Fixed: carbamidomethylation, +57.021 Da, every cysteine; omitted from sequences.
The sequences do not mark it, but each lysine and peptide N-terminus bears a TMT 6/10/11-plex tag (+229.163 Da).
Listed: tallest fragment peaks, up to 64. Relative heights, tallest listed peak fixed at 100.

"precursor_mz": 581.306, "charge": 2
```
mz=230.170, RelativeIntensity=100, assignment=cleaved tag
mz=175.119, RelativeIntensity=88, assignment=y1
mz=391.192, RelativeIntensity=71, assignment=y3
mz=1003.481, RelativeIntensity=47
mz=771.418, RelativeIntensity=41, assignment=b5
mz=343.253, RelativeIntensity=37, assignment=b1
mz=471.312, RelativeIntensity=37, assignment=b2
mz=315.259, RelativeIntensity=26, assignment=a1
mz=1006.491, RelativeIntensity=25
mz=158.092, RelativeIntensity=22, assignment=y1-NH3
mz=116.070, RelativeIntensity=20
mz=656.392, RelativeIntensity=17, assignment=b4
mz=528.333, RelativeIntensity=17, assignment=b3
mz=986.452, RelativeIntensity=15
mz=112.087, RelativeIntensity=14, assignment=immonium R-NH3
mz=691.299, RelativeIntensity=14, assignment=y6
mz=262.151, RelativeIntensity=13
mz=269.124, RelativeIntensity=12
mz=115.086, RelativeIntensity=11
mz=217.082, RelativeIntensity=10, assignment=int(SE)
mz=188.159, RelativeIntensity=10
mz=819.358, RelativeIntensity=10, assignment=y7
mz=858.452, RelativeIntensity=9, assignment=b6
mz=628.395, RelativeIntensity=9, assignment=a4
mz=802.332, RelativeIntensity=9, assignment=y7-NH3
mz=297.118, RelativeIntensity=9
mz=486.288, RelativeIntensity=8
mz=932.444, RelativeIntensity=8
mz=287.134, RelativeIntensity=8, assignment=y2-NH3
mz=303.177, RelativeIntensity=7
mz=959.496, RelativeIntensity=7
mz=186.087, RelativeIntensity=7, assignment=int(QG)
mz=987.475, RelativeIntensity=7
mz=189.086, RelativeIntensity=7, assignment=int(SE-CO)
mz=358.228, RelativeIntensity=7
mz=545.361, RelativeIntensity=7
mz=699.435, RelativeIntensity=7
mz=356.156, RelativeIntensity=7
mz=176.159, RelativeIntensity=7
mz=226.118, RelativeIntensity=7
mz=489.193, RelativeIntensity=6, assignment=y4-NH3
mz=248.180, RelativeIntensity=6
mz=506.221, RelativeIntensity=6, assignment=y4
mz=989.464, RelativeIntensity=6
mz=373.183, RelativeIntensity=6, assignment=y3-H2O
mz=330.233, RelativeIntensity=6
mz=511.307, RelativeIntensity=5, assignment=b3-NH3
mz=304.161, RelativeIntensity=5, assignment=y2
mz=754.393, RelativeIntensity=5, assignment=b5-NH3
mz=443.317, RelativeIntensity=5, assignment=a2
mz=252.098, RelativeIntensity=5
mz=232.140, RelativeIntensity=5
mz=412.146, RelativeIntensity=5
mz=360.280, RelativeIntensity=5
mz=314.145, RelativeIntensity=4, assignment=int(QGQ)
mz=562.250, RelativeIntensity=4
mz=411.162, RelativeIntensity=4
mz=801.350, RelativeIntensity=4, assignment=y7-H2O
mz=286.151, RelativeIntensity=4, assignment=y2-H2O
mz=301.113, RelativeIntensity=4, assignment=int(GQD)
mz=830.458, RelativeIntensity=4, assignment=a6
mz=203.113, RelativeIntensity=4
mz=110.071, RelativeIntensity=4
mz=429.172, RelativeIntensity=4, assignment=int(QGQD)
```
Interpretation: LQGQDSER
Match probability: 99%
Modifications: only the fixed ones
Elemental formula: C44[13C]4H81N14[15N]O18
Share of listed intensity explained: 68%
Bond coverage: 7 of 7
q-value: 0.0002
Taxon: Homo sapiens
Observed mass: 1160.597 Da
Residues the ladder does not order: none

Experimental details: organism=Homo sapiens. Recorded for this sample: strain: MIA PaCa-2; material: cells. Protease: trypsin. Instrument: Q Exactive.